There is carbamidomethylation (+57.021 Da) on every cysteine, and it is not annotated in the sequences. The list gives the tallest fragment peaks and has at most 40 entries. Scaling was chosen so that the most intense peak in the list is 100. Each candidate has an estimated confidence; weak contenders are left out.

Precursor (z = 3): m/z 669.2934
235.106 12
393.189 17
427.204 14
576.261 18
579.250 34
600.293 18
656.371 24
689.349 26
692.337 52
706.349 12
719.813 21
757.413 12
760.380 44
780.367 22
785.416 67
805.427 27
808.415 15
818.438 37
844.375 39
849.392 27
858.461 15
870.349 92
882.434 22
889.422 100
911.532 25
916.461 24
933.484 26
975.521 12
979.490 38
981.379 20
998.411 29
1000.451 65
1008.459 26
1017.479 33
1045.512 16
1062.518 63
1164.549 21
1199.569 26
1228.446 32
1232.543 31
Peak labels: [(427.204, "y(3) +HDR"), (870.349, "y(7)"), (998.411, "y(8) +Q"), (1228.446, "y(10) +DD"), (719.813, "y(12)++ +PL"), (235.106, "b(2) +YA"), (1008.459, "b(9)"), (981.379, "y(8)-NH3")]
Top hit: YAVFSPLDDQPCADHDR
Probability correct: 0.90
PTMs: only the fixed ones | Formula: C86H124N24O30S | Calculated mass: 2004.8636 Da | Precursor mass error: -2.6 ppm | Share of listed intensity explained: 20% | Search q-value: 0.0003 | Protein: leucine--tRNA ligase (PPAR00522_LOCUS6220, A0A7S0UUZ6) | Measured neutral mass: 2004.858 Da | Residues whose order the peaks leave open: Y1-A2, V3-S5, P6-L7, P11-D14, H15-R17

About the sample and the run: Sample: Polytomella sp. SAG 198.80. Recorded for this sample: strain: SAG 198.80; material: cells; medium: HBP medium with butyrate (1 gC/L); time: exponential growth phase. The digest was prepared with trypsin. The instrument was Q Exactive HF.